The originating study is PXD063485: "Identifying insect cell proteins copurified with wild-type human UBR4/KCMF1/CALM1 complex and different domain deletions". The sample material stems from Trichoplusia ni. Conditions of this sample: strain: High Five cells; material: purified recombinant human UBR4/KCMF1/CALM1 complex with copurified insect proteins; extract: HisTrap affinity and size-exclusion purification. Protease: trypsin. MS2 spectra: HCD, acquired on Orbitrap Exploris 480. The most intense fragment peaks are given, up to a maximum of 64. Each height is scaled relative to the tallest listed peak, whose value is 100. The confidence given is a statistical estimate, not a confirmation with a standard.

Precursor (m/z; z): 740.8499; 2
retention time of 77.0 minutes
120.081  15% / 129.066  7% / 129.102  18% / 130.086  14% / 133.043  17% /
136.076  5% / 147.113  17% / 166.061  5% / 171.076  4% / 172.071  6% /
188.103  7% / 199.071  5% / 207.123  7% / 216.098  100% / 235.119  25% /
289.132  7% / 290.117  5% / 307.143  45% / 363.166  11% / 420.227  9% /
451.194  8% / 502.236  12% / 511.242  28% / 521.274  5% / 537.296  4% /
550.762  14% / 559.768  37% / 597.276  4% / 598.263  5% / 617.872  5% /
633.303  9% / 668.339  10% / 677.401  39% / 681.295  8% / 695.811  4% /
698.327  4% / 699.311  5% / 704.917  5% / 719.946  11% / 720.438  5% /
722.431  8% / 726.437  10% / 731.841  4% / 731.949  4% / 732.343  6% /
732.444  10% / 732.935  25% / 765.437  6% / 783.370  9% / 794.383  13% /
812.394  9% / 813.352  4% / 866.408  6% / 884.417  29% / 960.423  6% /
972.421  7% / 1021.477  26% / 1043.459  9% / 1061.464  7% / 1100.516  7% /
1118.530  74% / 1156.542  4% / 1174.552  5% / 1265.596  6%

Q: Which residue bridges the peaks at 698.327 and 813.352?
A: The gap comes to 115.025. The residue that fits is aspartate (D), residue mass 115.027.

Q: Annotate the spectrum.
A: 147.11 is y1, 307.14 is y2, 420.23 is y3, 521.27 is y4, 668.34 is y5, 783.37 is y6, 884.42 is y7, 1021.48 is y8, 511.24 is y8++, 1118.53 is y9, 559.77 is y9++, 1265.60 is y10, 633.30 is y10++, 216.10 is b2, 363.17 is b3, 597.28 is b5, 698.33 is b6, 813.35 is b7, 960.42 is b8, 1061.46 is b9, 1174.55 is b10, 129.10 is y1-H2O, 130.09 is y1-NH3, 289.13 is y2-H2O, 290.12 is y2-NH3, 866.41 is y7-H2O, 502.24 is y8-H2O++, 1100.52 is y9-H2O, 550.76 is y9-H2O++, 199.07 is b2-NH3, 681.30 is b6-NH3, 1043.46 is b9-H2O, 1156.54 is b10-H2O, 188.10 is a2, 731.84 is parent-H2O++, 207.12 is internal-PH-CO, 235.12 is internal-PH, 451.19 is internal-PHTD, 598.26 is internal-PHTDF, 699.31 is internal-PHTDFT, 120.08 is Imm-F, 133.04 is Imm-C(cam), 732.34 is parent-H2O++ M+1

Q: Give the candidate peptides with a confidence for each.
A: TNFPHTDFTLC(cam)K (high)

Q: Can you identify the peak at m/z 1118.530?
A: The peak at m/z 1118.530 belongs to y9, i.e. the last 9 residues (PHTDFTLCK), charge 1+.

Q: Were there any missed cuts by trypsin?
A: No, none.

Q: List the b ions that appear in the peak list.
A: b2, b3, b5, b6, b7, b8, b9 and b10.

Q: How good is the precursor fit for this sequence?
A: The expected m/z is 740.8481, making the error +2.4 ppm.